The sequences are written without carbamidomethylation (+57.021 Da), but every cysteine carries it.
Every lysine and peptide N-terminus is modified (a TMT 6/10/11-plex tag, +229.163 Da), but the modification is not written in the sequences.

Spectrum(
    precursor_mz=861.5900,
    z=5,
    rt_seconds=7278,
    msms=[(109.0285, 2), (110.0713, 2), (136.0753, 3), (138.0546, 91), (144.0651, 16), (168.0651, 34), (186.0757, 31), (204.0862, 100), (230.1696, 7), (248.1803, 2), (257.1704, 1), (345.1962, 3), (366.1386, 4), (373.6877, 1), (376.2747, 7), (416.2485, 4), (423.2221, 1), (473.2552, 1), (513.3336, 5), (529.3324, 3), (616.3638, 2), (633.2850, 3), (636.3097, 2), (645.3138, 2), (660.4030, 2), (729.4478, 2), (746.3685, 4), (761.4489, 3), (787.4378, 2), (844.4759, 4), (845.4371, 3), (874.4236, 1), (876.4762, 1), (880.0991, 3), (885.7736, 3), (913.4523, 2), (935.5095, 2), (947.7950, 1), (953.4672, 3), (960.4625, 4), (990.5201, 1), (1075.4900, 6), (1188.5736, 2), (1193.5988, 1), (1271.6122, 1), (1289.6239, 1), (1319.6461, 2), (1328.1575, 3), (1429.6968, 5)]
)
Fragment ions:
110.0713	imm H
136.0753	imm Y
138.0546	ox HexNAc fragment
144.0651	ox HexNAc fragment
168.0651	ox HexNAc-2H2O
186.0757	ox HexNAc-H2O
204.0862	ox HexNAc
230.1696	cleaved tag
257.1704	y2^2
345.1962	b1
366.1386	ox HexHexNAc
376.2747	y1
473.2552	b2
513.3336	y2
633.2850	b3
660.4030	y3
746.3685	b4
761.4489	y4
845.4371	b5
876.4762	y5
885.7736	Y0^3
953.4672	Y1^3
960.4625	b6
990.5201	y6
1075.4900	b7
1188.5736	b8
1271.6122	b9-H2O
1289.6239	b9
1328.1575	Y0^2
1429.6968	Y1^2
Match: DQCIVDDITYNVNDTFHK carrying about 1648 Da of N-glycan of unsettled composition, taking the precursor as the M+1 isotope peak
Posterior probability: 90%

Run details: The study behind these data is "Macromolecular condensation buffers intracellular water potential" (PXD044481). In terms of species, the sample is from Mus musculus. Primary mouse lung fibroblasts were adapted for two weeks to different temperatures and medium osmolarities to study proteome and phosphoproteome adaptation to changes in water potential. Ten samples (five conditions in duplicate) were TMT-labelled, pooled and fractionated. The protease here was trypsin. Which instrument and fragmentation? Q Exactive and HCD.